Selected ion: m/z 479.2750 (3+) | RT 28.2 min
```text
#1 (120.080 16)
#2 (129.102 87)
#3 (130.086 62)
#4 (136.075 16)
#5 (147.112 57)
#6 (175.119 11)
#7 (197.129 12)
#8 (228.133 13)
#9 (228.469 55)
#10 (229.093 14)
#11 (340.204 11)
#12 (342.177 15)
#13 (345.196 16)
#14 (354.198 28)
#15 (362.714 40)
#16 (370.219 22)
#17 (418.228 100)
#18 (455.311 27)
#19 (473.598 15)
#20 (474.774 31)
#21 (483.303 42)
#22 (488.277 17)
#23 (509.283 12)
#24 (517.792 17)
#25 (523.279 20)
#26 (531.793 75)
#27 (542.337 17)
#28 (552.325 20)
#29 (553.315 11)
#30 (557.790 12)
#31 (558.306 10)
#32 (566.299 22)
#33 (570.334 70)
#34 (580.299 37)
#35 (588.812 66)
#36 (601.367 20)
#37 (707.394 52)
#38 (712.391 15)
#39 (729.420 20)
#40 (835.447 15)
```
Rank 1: RVNLSHQLNNIK
How sure: confident, 99%
Lower-ranked matches: none close
Calculated mass: 1434.8055 Da
Precursor error: -1.7 ppm
Intensity explained: 82%
Bonds covered: 9 of 11
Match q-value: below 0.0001
Protein: ATPase family AAA domain-containing protein 5 (ATAD5, Q96QE3)
Protein's organism: Homo sapiens
Residues whose order the peaks leave open: R1-N3
Annotation: [(418.228, "b7 2+"), (129.102, "y1-H2O"), (531.793, "b9 2+"), (570.334, "b5"), (588.812, "b10 2+"), (130.086, "y1-NH3"), (147.112, "y1"), (707.394, "b6"), (483.303, "b4"), (580.299, "b10-NH3 2+"), (474.774, "b8 2+"), (354.198, "b6 2+"), (455.311, "a4"), (370.219, "b3"), (729.420, "y6"), (552.325, "b5-H2O"), (601.367, "y5"), (523.279, "b9-NH3 2+"), (488.277, "y4"), (542.337, "a5"), (120.080, "b2-NH3 2+"), (345.196, "b6-H2O 2+"), (473.598, "precursor-NH3 3+"), (712.391, "y6-NH3"), (835.447, "b7"), (342.177, "internal LNN"), (229.093, "internal NN"), (228.133, "internal NL"), (553.315, "b5-NH3")]

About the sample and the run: The material is from Homo sapiens. Sample conditions: strain: HEK-293T; material: nuclear extract; extract: mNeonGreen-Trap immunoprecipitation. Cleavage enzyme: trypsin. Mass spectrometer: Orbitrap Exploris 480. Fragmentation method: HCD.